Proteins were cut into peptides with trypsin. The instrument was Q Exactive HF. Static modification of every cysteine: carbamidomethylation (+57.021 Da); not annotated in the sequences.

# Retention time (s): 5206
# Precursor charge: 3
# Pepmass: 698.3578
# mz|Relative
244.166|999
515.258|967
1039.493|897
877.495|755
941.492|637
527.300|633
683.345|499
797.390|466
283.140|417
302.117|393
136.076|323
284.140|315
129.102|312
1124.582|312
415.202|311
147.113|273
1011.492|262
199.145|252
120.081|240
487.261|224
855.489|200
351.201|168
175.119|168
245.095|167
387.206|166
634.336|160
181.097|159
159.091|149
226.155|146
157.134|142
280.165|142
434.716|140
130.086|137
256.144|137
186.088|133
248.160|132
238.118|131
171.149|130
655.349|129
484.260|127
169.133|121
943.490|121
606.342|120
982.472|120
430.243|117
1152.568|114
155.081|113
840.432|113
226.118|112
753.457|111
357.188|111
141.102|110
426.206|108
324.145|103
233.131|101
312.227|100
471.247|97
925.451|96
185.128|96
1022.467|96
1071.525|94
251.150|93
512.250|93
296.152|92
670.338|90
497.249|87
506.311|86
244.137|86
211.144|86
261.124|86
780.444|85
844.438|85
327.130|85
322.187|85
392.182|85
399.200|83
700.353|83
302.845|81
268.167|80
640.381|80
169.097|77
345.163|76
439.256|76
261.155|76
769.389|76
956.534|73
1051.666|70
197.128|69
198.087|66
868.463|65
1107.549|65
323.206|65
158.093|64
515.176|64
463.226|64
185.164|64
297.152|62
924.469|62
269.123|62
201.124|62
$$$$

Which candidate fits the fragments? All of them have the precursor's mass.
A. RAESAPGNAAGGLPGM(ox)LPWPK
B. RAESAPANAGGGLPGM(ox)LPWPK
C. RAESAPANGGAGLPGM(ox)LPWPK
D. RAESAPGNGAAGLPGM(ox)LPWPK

B (RAESAPANAGGGLPGM(ox)LPWPK).

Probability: 99%
Ion assignments: 129.102 y_1-H2O+; 130.086 y_1-NH3+; 141.102 int AP-CO; 147.113 y_1+; 155.081 int PG; 158.093 int AN-CO; 159.091 imm(W); 169.097 int AP; 186.088 int AN; 211.144 int LP; 226.155 y_2-H2O+; 244.166 y_2+; 256.144 int PW-CO; 268.167 int GLP; 283.140 int PAN; 284.140 int PW; 302.117 int PGM(ox); 357.188 b_3+; 399.200 b_8++; 415.202 int LPGM(ox); 426.206 b_4-H2O+; 430.243 y_3+; 434.716 b_9++; 463.226 b_10++; 471.247 y_8++; 487.261 a_5+; 497.249 b_5-H2O+; 512.250 int PGM(ox)LP; 515.258 b_5+; 527.300 y_4+; 640.381 y_5+; 655.349 a_7+; 683.345 b_7+; 780.444 y_7-CH4SO+; 797.390 b_8+; 844.438 y_7+; 877.495 y_8-CH4SO+; 924.469 y_8-NH3+; 925.451 b_10+; 941.492 y_8+; 982.472 b_11+; 1011.492 a_12+; 1022.467 b_12-NH3+; 1039.493 b_12+; 1124.582 a_13+; 1152.568 b_13+